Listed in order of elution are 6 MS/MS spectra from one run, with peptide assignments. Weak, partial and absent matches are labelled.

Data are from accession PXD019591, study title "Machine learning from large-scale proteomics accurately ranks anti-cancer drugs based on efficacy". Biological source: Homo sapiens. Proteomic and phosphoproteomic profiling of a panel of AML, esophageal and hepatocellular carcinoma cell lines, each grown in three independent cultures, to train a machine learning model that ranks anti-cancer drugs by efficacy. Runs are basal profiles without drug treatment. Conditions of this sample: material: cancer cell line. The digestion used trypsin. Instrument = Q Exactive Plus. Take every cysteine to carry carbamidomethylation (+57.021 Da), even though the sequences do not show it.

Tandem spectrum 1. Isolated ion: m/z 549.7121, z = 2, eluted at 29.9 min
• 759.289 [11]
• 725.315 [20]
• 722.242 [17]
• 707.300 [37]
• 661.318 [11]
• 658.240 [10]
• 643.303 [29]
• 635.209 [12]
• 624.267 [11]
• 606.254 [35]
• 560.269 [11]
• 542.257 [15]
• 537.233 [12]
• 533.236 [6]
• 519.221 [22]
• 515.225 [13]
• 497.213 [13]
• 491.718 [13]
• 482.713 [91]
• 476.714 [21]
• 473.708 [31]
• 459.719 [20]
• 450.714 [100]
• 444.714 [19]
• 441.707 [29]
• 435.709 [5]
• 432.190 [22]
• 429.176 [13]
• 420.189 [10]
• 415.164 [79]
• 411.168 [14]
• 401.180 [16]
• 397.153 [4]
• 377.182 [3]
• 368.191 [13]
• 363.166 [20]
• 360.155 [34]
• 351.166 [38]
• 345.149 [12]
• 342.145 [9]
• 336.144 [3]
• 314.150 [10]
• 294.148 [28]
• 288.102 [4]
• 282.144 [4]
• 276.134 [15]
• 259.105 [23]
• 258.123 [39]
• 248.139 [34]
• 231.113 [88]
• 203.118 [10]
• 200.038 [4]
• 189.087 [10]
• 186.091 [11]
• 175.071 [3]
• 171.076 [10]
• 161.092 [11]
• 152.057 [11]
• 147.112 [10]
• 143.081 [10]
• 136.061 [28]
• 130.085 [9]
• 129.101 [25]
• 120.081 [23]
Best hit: QFTSSSS(+79.97)M(+15.99)K
How sure: moderate, 70%
Other candidates: QFTSS(+79.97)SSM(+15.99)K (very low, 15%); QFTSSS(+79.97)SM(+15.99)K (very low, 10%)
The peaks do not settle the modification site.
Explained peaks (top candidate): 147.112 (y1); 294.148 (y2); 635.209 (y5); 722.242 (y6); 276.134 (b2); 377.182 (b3); 129.101 (y1-H2O); 130.085 (y1-NH3); 363.166 (y3-H3PO4); 537.233 (y5-H3PO4); 624.267 (y6-H3PO4); 658.240 (y6-CH4SO); 725.315 (y7-H3PO4); 759.289 (y7-CH4SO); 258.123 (b2-H2O); 259.105 (b2-NH3); 360.155 (b3-NH3); 533.236 (b5-H2O); 707.300 (b7-H3PO4); 248.139 (a2); 120.081 (Imm-F)

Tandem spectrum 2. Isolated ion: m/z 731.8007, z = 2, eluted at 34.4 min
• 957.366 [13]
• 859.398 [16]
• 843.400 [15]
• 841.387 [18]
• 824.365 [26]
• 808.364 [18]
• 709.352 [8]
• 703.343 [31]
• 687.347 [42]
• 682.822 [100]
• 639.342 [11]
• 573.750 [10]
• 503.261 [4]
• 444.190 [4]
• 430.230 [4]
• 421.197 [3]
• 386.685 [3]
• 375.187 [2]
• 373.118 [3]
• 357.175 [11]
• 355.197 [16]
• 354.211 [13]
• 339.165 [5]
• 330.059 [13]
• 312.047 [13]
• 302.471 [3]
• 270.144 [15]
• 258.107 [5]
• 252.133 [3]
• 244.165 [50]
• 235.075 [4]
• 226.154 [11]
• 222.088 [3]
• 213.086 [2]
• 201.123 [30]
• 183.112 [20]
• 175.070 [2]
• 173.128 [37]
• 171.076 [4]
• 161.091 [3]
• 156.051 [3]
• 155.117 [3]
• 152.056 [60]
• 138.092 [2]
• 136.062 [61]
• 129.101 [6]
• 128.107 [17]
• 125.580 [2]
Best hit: VTSSM(+15.99)SS(+79.97)PSMQPK
How sure: moderate, 70%
Other candidates: VTSSM(+15.99)S(+79.97)SPSMQPK (very low, 20%); VTSSMS(+79.97)SPSM(+15.99)QPK (very low, 5%)
The peaks do not settle the modification site.
Explained peaks (top candidate): 244.165 (y2); 503.261 (y4); 687.347 (y6); 201.123 (b2); 375.187 (b4); 129.101 (y1-H2O); 226.154 (y2-H2O); 354.211 (y3-H2O); 355.197 (y3-NH3); 843.400 (y8-H3PO4); 183.112 (b2-H2O); 270.144 (b3-H2O); 357.175 (b4-H2O); 173.128 (a2); 175.070 (internal-SS); 235.075 (internal-SM(+15.99)); 444.190 (internal-PSMQ)

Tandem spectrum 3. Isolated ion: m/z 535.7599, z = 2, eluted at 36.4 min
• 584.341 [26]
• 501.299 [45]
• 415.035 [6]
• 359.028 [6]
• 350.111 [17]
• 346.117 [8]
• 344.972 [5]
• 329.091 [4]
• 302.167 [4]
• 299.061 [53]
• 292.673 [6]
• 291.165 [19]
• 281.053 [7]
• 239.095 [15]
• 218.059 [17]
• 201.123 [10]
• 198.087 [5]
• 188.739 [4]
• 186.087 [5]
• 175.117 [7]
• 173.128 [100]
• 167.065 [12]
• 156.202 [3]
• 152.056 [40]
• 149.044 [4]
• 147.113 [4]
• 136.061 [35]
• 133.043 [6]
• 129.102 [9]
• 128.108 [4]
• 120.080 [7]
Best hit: SITST(+79.97)PLSGK
How sure: high, 85%
Other candidates: SITS(+79.97)TPLSGK (very low, 10%)
The peaks do not settle the modification site.
Explained peaks (top candidate): 147.113 (y1); 291.165 (y3); 501.299 (y5); 201.123 (b2); 302.167 (b3); 129.102 (y1-H2O); 584.341 (y6-H3PO4); 292.673 (y6-H3PO4(2+)); 173.128 (a2)

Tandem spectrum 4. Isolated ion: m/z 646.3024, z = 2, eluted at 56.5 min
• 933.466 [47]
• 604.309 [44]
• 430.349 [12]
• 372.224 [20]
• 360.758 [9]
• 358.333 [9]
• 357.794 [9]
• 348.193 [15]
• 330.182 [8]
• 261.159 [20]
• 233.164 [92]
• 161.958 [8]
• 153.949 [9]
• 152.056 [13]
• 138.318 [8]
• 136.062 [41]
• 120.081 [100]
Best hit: FLSLEYS(+79.97)PAGK
How sure: high, 90%
Explained peaks: 372.224 (y4); 261.159 (b2); 348.193 (b3); 604.309 (y6-H3PO4); 933.466 (y9-H3PO4); 330.182 (b3-H2O); 233.164 (a2); 120.081 (Imm-F)

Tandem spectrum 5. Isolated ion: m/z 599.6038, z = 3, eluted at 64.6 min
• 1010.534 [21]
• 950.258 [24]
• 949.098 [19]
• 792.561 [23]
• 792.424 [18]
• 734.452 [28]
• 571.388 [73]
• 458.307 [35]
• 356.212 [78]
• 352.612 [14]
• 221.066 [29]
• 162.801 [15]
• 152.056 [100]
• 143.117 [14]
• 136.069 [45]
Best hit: RTS(+79.97)S(+79.97)EDNLYLAVLR
How sure: low, 40%
Other candidates: RT(+79.97)S(+79.97)SEDNLYLAVLR (very low, 25%); RT(+79.97)SS(+79.97)EDNLYLAVLR (very low, 25%)
The peaks do not settle the modification site.
Explained peaks (top candidate): 458.307 (y4); 571.388 (y5); 734.452 (y6); 950.258 (b7)

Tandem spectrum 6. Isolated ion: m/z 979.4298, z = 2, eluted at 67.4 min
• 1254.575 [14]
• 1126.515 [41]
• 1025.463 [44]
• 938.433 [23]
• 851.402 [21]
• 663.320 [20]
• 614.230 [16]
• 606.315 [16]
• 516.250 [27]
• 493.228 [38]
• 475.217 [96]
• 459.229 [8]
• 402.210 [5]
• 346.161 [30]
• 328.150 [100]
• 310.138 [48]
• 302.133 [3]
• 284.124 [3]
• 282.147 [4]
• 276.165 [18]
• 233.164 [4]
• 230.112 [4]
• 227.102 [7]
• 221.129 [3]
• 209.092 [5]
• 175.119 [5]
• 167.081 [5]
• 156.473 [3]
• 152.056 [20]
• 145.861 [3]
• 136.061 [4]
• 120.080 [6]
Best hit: (+42.01)-TTTFLQTSSSTFGGGS(+79.97)TR
How sure: high, 85%
Other candidates: (+42.01)-TTTFLQTSSSTFGGGST(+79.97)R (very low, 10%)
The peaks do not settle the modification site.
Explained peaks (top candidate): 175.119 (y1); 276.165 (y2); 614.230 (y6); 346.161 (b3); 493.228 (b4); 606.315 (b5); 402.210 (y4-H3PO4); 459.229 (y5-H3PO4); 516.250 (y6-H3PO4); 663.320 (y7-H3PO4); 851.402 (y9-H3PO4); 938.433 (y10-H3PO4); 1025.463 (y11-H3PO4); 1126.515 (y12-H3PO4); 1254.575 (y13-H3PO4); 227.102 (b2-H2O); 328.150 (b3-H2O); 475.217 (b4-H2O); 230.112 (internal-QT); 120.080 (Imm-F)